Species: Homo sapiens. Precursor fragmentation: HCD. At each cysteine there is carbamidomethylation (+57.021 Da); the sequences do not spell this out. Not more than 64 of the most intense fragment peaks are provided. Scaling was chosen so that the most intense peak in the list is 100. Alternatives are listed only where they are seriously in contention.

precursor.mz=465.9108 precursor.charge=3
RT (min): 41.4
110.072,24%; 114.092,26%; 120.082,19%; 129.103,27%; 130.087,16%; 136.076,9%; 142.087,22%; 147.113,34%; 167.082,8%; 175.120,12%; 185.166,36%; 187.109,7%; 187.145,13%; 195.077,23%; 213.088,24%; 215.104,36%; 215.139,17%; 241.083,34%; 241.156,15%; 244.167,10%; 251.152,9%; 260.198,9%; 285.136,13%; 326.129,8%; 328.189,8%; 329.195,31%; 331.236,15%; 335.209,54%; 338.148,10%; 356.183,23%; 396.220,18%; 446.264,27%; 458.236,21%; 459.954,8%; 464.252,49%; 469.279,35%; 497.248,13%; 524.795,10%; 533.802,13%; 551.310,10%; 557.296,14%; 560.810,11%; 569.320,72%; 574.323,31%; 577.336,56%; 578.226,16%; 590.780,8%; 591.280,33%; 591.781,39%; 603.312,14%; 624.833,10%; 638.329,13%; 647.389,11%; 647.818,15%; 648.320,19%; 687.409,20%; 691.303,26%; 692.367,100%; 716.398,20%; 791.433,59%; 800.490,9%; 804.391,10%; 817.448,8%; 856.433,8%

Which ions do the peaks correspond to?
147.11 -> y1 +K; 260.20 -> y2 +I; 331.24 -> y3 +A; 446.26 -> y4 +D; 574.32 -> y5 +Q; 687.41 -> y6 +L; 800.49 -> y7 +L; 469.28 -> y8^2 +H; 533.80 -> y9^2 +E; 569.32 -> y10^2 +A; 129.10 -> y1-18; 130.09 -> y1-17; 557.30 -> y5-17; 524.80 -> y9-18^2; 560.81 -> y10-17^2; 624.83 -> y11-18^2; 241.08 -> b2-18; 578.23 -> b5-18; 691.30 -> b6-18; 804.39 -> b7-18; 338.15 -> internal AEH; 110.07 -> imm(H)

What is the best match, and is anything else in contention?
EEAEHLLQDAIK
Est. probability: 99%

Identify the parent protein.
Pre-mRNA-processing factor 39 (PRPF39, Q86UA1), residues 472 to 483.

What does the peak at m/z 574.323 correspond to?
Ion: y5. m/z: 574.323. Corresponds to the last 5 residues (QDAIK), charge 1+.